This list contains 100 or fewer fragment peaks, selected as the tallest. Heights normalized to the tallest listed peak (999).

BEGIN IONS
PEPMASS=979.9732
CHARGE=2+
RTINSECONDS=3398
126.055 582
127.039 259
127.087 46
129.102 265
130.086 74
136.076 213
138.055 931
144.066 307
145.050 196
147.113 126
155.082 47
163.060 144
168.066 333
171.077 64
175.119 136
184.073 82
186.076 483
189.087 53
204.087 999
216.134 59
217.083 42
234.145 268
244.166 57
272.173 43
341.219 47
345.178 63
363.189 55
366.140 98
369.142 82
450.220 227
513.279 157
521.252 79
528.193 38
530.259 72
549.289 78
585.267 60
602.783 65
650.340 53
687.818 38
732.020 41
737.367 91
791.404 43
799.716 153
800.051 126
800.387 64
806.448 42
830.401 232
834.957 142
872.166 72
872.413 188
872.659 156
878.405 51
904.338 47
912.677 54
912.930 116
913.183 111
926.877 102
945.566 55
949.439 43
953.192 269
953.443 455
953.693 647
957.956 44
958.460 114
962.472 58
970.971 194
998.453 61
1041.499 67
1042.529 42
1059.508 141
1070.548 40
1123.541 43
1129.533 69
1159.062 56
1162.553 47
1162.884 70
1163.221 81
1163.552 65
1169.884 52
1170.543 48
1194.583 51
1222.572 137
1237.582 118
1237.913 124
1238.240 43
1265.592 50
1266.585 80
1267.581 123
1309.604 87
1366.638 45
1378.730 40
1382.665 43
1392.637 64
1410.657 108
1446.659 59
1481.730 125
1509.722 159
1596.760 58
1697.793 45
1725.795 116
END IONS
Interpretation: RIQDTTDQTYSTVSESK - 99%
Mods: none; Formula: C80H131N23O34; Calculated mass: 1957.9229 Da; Explained intensity: 29%; Bond coverage: 11 of 16; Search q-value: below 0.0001; Measured neutral mass: 1957.932 Da
Matched peaks: 129.102 y1-18, 130.086 y1-17, 136.076 imm(Y), 147.113 y1, 216.134 y2-18, 234.145 y2, 345.178 y3-18, 363.189 y3, 450.220 y4, 513.279 b4, 521.252 b9-18^2, 530.259 b9^2, 549.289 y5, 602.783 b10-18^2, 650.340 y6, 737.367 y7, 830.401 b7, 958.460 b8, 970.971 parent-18^2, 1041.499 b9-18, 1059.508 b9, 1129.533 y10, 1194.583 a10, 1222.572 b10, 1309.604 b11, 1382.665 a12, 1392.637 b12-18, 1410.657 b12, 1446.659 y13, 1481.730 a13, 1509.722 b13, 1596.760 b14, 1697.793 a15, 1725.795 b15

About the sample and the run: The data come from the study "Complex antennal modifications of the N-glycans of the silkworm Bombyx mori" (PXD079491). Derived from Bombyx mori. Experimental condition: extract: HILIC glycopeptide enrichment, trypsin in-solution digest. enzyme=trypsin. Which instrument and fragmentation? Q Exactive HF and HCD.